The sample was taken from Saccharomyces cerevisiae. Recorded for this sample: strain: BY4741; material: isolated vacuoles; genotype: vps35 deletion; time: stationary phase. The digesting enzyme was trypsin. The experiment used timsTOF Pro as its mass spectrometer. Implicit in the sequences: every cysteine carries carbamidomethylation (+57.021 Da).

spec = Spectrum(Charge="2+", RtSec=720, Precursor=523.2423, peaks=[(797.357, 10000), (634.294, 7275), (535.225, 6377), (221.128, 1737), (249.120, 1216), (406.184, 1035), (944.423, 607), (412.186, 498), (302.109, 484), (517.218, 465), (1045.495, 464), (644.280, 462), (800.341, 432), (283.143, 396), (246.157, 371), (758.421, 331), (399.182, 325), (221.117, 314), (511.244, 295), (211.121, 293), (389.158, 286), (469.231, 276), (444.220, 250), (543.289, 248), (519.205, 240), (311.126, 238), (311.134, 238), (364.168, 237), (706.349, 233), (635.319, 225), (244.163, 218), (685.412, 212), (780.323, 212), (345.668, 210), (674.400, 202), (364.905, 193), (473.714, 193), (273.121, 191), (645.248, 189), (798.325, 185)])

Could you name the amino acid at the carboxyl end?
R, that is, arginine.

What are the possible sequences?
* TFYVECAR, very strong, 99%

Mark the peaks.
221.128 -> a2, 246.157 -> y2, 249.120 -> b2, 389.158 -> y3-NH3, 399.182 -> y6++, 406.184 -> y3, 412.186 -> b3, 511.244 -> b4, 517.218 -> y4-H2O, 535.225 -> y4, 634.294 -> y5, 780.323 -> y6-NH3, 797.357 -> y6, 944.423 -> y7